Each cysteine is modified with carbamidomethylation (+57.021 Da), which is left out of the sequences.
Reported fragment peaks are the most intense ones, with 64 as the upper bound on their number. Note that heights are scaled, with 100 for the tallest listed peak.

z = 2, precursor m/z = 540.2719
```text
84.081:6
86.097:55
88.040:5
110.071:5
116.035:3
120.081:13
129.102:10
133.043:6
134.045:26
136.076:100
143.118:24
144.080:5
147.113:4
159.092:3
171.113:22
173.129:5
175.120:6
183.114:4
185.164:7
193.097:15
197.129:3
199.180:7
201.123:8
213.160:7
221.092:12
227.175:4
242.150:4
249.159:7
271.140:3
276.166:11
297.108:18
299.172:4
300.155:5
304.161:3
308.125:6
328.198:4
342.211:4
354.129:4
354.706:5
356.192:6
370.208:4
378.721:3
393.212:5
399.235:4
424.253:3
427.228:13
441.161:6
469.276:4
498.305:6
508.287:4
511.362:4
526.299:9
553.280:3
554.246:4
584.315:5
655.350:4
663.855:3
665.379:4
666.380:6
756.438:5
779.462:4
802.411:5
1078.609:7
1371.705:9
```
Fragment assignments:
ion	m/z
imm. L/I	86.10
imm. D	88.04
y1-H2O	116.04
y1	134.05
imm. Y	136.08
a2	143.12
b2	171.11
int(LS-CO)	173.13
int(LS-H2O)	183.11
int(VL-CO)	185.16
int(GY-CO)	193.10
int(LS)	201.12
int(VL)	213.16
int(GY)	221.09
b3	242.15
y2	297.11
b4	299.17
int(SGY)	308.13
a5	342.21
y3	354.13
b5	370.21
a6	399.24
b6	427.23
y4	441.16
a7	498.31
b7-H2O	508.29
b7	526.30
y5	554.25
ID: AVAGAGVLSGYD
ID confidence: 99%
PTMs: none
Molecular formula: C47H74N12O17
Matched intensity: 67%
Bond coverage: 10 of 11
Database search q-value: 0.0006
Source protein: ADP,ATP carrier protein 1, mitochondrial (AAC1, P31167)
Taxon: Arabidopsis thaliana
Peptide ends: one end was not made by the enzyme
Order taken from the database: A1-V2

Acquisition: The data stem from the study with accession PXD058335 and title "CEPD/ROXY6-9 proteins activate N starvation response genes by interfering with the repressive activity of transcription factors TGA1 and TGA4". The biological source of the sample is Arabidopsis thaliana. Sample conditions: strain: Col-0; material: root; treatment: biotin 150 µM, 1 h; extract: streptavidin pull-down of biotinylated proteins. Enzyme used for proteolysis: trypsin. Spectra from Q Exactive HF. These are deconvoluted peaks, so an ion of higher charge, the precursor included, can appear at its 1+ m/z.